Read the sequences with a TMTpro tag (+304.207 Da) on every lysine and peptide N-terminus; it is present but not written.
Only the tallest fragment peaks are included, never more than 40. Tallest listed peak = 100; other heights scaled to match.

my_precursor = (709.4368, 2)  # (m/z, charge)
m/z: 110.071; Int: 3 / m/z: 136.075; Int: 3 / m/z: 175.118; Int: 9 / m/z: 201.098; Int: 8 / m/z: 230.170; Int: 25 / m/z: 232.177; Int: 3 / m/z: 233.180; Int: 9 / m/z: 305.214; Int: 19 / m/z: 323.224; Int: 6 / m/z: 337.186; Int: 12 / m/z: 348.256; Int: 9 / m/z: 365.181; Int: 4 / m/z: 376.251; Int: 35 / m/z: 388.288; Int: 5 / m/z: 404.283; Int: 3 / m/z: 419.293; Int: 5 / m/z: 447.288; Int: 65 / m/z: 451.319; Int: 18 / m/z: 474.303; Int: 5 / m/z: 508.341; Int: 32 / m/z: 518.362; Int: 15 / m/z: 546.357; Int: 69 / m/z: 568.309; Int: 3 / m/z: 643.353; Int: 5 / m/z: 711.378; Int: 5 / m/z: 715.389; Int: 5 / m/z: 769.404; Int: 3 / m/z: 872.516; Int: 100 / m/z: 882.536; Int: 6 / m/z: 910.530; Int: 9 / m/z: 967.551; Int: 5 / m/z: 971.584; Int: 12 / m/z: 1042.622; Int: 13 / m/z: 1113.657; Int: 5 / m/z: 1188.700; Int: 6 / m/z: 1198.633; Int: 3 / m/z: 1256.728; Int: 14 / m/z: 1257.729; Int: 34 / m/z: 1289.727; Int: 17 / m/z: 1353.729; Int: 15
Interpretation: AAVPD[Dehydrated]AVGK
Posterior probability: 85%
Alternative assignments: none
Chemical formula: C52[13C]14H110N12[15N]4O17
Calculated monoisotopic mass: 1416.8586 Da
Precursor error: +0.3 ppm
Bonds covered: 5 of 8
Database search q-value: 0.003
Observed mass: 1416.859 Da
Residues the ladder does not order: P4-V7
Ions assigned: whole tag at 305.214, a1 at 348.256, int(AVPD[Dehydrated]) at 365.181, b1 at 376.251, a2 at 419.293, b2 at 447.288, y1 at 451.319, y2 at 508.341, a3 at 518.362, b3 at 546.357, y6 at 872.516, a7 at 882.536, b7 at 910.530, b8 at 967.551, y7 at 971.584, y8 at 1042.622

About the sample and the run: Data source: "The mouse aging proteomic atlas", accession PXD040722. organism=Mus musculus. Recorded for this sample: strain: C57BL/6J; genotype: wild type; mixed in run: ages 6, 15, 24 and 30 months. The digest was prepared with trypsin. Spectra were acquired on Orbitrap Fusion Lumos.